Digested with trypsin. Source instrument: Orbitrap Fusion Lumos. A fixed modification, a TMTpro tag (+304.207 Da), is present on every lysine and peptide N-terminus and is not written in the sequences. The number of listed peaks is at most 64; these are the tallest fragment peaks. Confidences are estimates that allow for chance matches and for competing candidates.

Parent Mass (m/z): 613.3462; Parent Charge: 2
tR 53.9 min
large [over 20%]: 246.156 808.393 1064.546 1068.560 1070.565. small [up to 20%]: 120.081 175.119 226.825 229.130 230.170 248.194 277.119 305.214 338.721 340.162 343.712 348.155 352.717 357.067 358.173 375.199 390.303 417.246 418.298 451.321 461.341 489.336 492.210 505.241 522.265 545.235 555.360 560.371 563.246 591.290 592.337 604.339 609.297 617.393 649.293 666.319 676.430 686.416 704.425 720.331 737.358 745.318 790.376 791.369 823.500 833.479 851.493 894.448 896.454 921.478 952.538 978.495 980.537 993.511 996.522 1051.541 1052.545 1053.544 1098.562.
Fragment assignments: 175.12 y1; 246.16 y2; 375.20 y3; 522.27 y4; 609.30 y5; 666.32 y6; 737.36 y7; 808.39 y8; 418.30 b1; 489.34 b2; 560.37 b3; 617.39 b4; 704.43 b5; 851.49 b6; 980.54 b7; 229.13 y2-NH3; 358.17 y3-NH3; 505.24 y4-NH3; 591.29 y5-H2O; 649.29 y6-NH3; 720.33 y7-NH3; 790.38 y8-H2O; 791.37 y8-NH3; 686.42 b5-H2O; 833.48 b6-H2O; 390.30 a1; 461.34 a2; 676.43 a5; 823.50 a6; 952.54 a7; 604.34 parent-H2O(2+); 277.12 int. FE; 348.16 int. FEA; 120.08 imm. F; 305.21 whole tag
Sequence: LAAGSFEAR
Confidence in the match: very strong
Next best: n/a
PTMs: only the fixed ones | Formula: C48[13C]7H89N13[15N]2O16 | Mass error: -0.7 ppm | Matched intensity: 44% | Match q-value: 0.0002 | Precursor neutral mass: 1224.678 Da